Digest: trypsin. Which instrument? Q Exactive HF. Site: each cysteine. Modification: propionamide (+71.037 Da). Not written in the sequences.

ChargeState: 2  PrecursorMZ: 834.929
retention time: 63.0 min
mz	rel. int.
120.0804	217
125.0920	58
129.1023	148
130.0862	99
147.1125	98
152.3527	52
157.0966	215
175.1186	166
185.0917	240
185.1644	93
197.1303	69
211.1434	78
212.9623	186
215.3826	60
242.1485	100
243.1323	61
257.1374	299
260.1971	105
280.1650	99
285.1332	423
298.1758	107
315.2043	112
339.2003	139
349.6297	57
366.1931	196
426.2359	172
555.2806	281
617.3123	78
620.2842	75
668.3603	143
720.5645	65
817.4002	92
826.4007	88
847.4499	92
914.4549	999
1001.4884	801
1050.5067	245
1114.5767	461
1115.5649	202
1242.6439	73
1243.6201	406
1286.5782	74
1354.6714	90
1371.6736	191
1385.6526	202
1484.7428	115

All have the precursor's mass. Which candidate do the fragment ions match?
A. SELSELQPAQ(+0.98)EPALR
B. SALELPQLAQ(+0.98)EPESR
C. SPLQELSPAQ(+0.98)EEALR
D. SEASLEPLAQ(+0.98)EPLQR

Answer: C
Tally of matched b and y ions: 1 for A, 1 for B, 13 for C and 1 for D.

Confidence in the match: probable
Identified fragments: 175.1186 y1+, 817.4002 y7+, 914.4549 y8+, 1001.4884 y9+, 1114.5767 y10+, 1243.6201 y11+, 1371.6736 y12+, 1484.7428 y13+, 185.0917 b2+, 298.1758 b3+, 426.2359 b4+, 555.2806 b5+, 668.3603 b6+, 280.1650 b3-H2O+, 157.0966 a2+, 211.1434 PL internal, 242.1485 LQ internal, 243.1323 EL internal, 339.2003 PLQ internal